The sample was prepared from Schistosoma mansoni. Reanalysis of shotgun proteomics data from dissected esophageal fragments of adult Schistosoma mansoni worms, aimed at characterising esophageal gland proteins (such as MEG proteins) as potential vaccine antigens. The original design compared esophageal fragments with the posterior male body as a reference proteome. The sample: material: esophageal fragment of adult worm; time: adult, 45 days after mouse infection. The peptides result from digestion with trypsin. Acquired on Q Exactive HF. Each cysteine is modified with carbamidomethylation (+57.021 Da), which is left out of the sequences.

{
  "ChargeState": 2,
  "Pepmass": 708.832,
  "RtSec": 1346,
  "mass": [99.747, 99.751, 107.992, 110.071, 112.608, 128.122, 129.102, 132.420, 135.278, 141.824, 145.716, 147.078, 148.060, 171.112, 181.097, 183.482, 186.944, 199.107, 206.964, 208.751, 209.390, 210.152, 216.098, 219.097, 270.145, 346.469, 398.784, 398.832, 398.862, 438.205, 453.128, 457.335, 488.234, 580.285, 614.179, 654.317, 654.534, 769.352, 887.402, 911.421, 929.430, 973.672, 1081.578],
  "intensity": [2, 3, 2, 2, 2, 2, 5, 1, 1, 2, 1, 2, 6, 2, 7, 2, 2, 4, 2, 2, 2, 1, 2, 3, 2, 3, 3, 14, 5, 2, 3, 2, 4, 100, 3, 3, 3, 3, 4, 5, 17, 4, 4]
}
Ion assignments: {"148.06": "y1+ +E", "219.10": "y2+ +A", "488.23": "y5+ +PTA", "929.43": "b9+", "911.42": "b9-H2O+"}
First choice: KQSGDNTPTPTAAE
ID confidence: 0.60
Other contenders: something unlisted, probability 0.40